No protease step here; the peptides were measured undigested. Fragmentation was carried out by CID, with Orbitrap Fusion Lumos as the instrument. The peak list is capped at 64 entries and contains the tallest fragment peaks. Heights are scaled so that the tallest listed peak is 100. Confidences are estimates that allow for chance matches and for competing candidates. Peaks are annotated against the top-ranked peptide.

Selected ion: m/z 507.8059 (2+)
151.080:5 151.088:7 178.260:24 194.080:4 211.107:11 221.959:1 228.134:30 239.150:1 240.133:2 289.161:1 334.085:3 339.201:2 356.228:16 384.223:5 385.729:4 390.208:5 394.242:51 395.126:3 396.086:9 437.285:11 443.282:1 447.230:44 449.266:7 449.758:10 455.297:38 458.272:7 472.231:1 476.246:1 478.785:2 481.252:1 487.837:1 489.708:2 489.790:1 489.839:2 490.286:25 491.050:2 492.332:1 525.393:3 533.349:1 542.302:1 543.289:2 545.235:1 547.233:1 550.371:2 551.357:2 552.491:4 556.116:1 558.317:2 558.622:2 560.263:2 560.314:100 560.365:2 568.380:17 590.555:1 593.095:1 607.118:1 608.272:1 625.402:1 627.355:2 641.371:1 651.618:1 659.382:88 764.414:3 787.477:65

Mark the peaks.
289.161	y2
390.208	y3
447.230	y4
560.314	y5
659.382	y6
787.477	y7
394.242	y7^2+
458.272	y8^2+
228.134	b2
356.228	b3
455.297	b4
568.380	b5
625.402	b6
542.302	y5-H2O
543.289	y5-NH3
641.371	y6-H2O
385.729	y7-NH3^2+
449.266	y8-H2O^2+
449.758	y8-NH3^2+
211.107	b2-NH3
339.201	b3-NH3
437.285	b4-H2O
550.371	b5-H2O
551.357	b5-NH3

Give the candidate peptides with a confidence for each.
VQKVIGTNR
Confidence: confident

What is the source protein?
Transforming growth factor-beta-induced protein ig-h3 (TGFBI, Q15582), residues 51 to 59.

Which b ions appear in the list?
b2, b3, b4, b5 and b6.

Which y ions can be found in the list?
y2, y3, y4, y5, y6, y7 and y8.

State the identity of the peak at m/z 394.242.
The annotation at m/z 394.242 is y7^2+, which stands for the last 7 residues (KVIGTNR), charge 2+.